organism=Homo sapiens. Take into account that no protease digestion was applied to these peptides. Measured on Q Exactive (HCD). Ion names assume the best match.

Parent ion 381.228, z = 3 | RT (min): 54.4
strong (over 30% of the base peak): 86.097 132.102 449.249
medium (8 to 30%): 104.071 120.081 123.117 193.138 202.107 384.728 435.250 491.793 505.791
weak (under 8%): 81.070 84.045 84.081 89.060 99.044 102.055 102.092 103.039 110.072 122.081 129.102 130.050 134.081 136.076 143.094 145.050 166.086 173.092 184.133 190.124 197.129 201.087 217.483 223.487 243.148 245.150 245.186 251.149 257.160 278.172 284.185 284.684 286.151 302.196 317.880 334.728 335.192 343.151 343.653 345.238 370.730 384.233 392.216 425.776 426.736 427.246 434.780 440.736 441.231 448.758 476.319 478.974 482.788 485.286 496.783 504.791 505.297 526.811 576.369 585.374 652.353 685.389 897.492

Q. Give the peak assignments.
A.
84.045 imm E-H2O
86.097 imm L/I
102.055 imm E
132.102 y(1)
245.186 y(2)
278.172 b(4)++
286.151 b(2)
335.192 b(5)++
384.233 internal IRN
384.728 b(6)++
440.736 b(7)-NH3++
449.249 b(7)++
496.783 b(8)-H2O++
505.791 b(8)++
652.353 b(5)-NH3
897.492 b(7)

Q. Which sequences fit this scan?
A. REIRNVELL
Posterior probability: 0.99
Alternatives: nothing close

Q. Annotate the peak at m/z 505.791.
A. The signal at m/z 505.791 is annotated b(8)++: the first 8 residues (REIRNVEL), charge 2+.

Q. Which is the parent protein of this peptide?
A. Anaphase-promoting complex subunit 2 (ANAPC2, Q9UJX6), residues 537 to 545.